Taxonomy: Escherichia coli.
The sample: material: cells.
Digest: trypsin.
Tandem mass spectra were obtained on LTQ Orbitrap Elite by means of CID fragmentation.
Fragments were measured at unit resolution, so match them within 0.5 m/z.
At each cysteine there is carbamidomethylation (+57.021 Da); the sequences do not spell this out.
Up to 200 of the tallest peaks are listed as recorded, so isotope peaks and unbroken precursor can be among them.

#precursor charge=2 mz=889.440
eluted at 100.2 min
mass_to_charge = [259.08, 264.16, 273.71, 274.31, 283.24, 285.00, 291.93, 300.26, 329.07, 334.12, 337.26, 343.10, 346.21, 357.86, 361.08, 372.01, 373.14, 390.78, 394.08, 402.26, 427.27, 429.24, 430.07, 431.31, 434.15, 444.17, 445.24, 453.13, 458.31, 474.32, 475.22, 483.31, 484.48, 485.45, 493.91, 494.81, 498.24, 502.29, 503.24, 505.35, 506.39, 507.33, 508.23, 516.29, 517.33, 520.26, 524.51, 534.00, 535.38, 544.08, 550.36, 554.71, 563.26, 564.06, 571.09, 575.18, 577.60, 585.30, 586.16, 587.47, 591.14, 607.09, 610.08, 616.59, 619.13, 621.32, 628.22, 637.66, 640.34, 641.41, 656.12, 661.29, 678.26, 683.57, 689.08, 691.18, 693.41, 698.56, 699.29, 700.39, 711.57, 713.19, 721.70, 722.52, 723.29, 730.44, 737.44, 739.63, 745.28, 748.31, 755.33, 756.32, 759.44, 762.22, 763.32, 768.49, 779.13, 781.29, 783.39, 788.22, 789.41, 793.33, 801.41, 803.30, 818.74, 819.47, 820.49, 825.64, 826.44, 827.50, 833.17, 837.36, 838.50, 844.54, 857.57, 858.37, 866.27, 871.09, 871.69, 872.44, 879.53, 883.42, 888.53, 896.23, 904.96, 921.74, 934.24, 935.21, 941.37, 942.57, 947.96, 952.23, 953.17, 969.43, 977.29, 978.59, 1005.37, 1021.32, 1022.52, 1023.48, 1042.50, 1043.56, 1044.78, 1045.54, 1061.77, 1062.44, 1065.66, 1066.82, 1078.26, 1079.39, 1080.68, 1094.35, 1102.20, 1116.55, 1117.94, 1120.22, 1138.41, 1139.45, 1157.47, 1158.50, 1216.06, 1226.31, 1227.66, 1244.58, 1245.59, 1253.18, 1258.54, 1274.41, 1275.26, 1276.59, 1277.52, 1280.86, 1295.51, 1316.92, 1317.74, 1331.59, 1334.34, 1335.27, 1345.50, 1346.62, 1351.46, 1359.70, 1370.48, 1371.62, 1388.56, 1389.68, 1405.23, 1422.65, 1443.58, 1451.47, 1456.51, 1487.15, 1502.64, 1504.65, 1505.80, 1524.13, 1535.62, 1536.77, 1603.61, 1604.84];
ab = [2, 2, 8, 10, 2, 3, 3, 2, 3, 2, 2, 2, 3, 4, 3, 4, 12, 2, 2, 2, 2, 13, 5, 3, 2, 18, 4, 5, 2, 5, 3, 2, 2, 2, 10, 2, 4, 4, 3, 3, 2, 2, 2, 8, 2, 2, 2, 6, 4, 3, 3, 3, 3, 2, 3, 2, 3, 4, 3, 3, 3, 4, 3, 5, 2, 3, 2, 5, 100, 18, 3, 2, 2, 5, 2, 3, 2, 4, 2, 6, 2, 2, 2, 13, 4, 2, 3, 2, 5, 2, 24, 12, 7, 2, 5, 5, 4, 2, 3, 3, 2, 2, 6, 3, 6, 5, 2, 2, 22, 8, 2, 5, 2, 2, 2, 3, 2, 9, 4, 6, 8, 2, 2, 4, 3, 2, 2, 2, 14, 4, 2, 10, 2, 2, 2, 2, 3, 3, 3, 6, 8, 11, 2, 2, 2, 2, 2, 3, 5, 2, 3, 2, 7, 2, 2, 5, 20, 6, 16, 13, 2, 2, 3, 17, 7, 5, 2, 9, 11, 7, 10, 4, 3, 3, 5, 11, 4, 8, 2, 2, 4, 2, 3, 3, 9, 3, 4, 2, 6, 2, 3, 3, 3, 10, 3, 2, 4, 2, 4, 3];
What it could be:
1) EIFGSSDTDADPVAVVR 99%
Chemical formula: C76H120N20O29; Theoretical neutral mass: 1776.8530 Da; Bond coverage: 14 of 16; Source protein: tRNA-dihydrouridine(20/20a) synthase (dusA, Q8X5V6); Residues whose order the peaks leave open: E1-I2, P12-V13
Fragment assignments: 372.01 b3-H2O | 373.14 y3 | 429.24 b4-H2O | 430.07 b4-H2O M+1 | 444.17 y4 | 445.24 y4 M+1 | 516.29 b5-H2O | 517.33 b5-H2O M+1 | 640.34 y6 | 641.41 y6 M+1 | 755.33 y7 | 756.32 y7 M+1 | 826.44 y8 | 827.50 y8 M+1 | 837.36 b8 | 838.50 b8 M+1 | 941.37 y9 | 942.57 y9 M+1 | 952.23 b9 | 953.17 b9 M+1 | 1005.37 b10-H2O | 1042.50 y10 | 1138.41 b11 | 1157.47 y11 | 1158.50 y11 M+1 | 1244.58 y12 | 1245.59 y12 M+1 | 1331.59 y13 | 1388.56 y14 | 1389.68 y14 M+1 | 1504.65 b15 | 1505.80 b15 M+1 | 1535.62 y15 | 1536.77 y15 M+1 | 1603.61 b16